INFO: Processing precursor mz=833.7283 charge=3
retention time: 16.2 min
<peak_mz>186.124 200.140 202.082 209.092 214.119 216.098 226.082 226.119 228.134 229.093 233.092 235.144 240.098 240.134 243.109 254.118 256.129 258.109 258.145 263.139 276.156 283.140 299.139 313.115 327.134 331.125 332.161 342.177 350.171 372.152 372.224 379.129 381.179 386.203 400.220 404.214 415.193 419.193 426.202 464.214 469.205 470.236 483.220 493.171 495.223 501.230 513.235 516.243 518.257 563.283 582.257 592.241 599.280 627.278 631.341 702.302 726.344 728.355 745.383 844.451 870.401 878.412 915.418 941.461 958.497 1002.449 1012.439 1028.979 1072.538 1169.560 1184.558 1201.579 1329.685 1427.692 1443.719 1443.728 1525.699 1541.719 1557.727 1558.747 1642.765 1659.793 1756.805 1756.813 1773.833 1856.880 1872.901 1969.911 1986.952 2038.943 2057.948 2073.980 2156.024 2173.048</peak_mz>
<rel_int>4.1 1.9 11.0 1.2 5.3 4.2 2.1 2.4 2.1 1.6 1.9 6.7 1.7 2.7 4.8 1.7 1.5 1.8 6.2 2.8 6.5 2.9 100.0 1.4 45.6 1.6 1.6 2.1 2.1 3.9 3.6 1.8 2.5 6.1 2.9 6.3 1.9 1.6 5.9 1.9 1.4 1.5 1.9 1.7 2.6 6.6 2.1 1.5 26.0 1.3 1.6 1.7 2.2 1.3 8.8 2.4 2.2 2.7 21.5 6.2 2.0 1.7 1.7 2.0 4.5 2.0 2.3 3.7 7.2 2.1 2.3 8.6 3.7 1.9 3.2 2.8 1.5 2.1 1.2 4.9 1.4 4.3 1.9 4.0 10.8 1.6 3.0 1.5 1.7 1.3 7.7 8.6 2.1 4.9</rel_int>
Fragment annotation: y2 = 276.156 | y3 = 404.214 | y4 = 518.257 | y5 = 631.341 | y6 = 745.383 | y7 = 844.451 | y8 = 958.497 | y9 = 1072.538 | y10 = 1201.579 | y11 = 1329.685 | y12 = 1443.719 | y13 = 1558.747 | y14 = 1659.793 | y15 = 1773.833 | y16 = 1872.901 | y17 = 1986.952 | y18 = 2073.980 | y19 = 2173.048 | b2 = 327.134 | b3 = 426.202 | b4 = 513.235 | b5 = 627.278 | b6 = 726.344 | y2-H2O = 258.145 | y3-H2O = 386.203 | y4-NH3 = 501.230 | y6-NH3 = 728.355 | y8-NH3 = 941.461 | y10-NH3 = 1184.558 | y13-NH3 = 1541.719 | y14-NH3 = 1642.765 | y15-NH3 = 1756.813 | y15-H2O^2+ = 878.412 | y17-NH3 = 1969.911 | y18-NH3^2+ = 1028.979 | y19-NH3 = 2156.024 | b4-H2O = 495.223 | a2 = 299.139 | a5 = 599.280 | internal NV-CO = 186.124 | internal NI-CO = 200.140 | internal SN = 202.082 | internal NV = 214.119 | internal NT = 216.098 | internal NI = 228.134 | internal NN = 229.093 | internal YV-CO = 235.144 | internal QE-H2O = 240.098 | internal NQ = 243.109 | internal QE = 258.109 | internal YV = 263.139 | internal NTD-H2O = 313.115 | internal NTD = 331.125 | internal YVS-H2O = 332.161 | internal NIN = 342.177 | internal YVS = 350.171 | internal NQE = 372.152 | internal VSNV = 400.220 | internal SNVN = 415.193 | internal YVSN = 464.214 | internal NINQ = 470.236
Peptide: YYVSNVNTDNKENNVNINQEK
Reliability: almost certain, 99%
PTMs: none
Molecular formula: C105H163N31O40
Bond coverage: 18 of 20
Observed mass: 2498.163 Da
Residues whose order the peaks leave open: E20-K21

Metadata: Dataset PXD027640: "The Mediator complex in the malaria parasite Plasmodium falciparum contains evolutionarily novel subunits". Derived from Plasmodium falciparum 3D7. Peptides were generated by digestion with trypsin. Measurements were performed with Q Exactive as the instrument.